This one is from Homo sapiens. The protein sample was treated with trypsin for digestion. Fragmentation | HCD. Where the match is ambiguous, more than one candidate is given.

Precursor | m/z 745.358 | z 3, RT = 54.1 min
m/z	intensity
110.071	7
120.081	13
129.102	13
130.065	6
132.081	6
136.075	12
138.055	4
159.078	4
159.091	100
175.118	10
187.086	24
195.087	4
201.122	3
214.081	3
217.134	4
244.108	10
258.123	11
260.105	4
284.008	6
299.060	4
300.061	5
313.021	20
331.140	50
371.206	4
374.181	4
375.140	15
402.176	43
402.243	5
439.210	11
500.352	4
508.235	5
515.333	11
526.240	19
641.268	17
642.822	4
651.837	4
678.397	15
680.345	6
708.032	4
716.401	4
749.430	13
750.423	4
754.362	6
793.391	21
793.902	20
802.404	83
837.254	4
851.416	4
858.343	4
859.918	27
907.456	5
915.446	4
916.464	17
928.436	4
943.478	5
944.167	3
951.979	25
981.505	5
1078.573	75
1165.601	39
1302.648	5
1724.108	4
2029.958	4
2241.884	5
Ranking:
#1 SGWAIDPFGHSPTMAYLLNR selected as M+1: high
PTMs: none; Theoretical neutral mass: 2232.0786 Da; Share of listed intensity explained: 78%; Backbone bonds with an ion: 14 of 19; Residues the ladder does not order: S1-W3, P7-F8, T13-M14, L18-N19
Peak identities: imm. H = 110.071 | imm. F = 120.081 | imm. Y = 136.075 | imm. W = 159.091 | y1 = 175.118 | GH internal = 195.087 | GW internal = 244.108 | WA internal = 258.123 | b3 = 331.140 | WAI internal = 371.206 | a4 = 374.181 | b4 = 402.176 | y3 = 402.243 | PFGH internal = 439.210 | y4 = 515.333 | PFGHS internal = 526.240 | y11-H2O++ = 642.822 | y11++ = 651.837 | y5 = 678.397 | y12++ = 680.345 | y6 = 749.430 | y14-H2O++ = 793.391 | y14-NH3++ = 793.902 | y14++ = 802.404 | y15-NH3++ = 851.416 | y15++ = 859.918 | y16-H2O++ = 907.456 | y16++ = 916.464 | y17-NH3++ = 943.478 | y17++ = 951.979 | y8 = 981.505 | y9 = 1078.573 | y10 = 1165.601 | y11 = 1302.648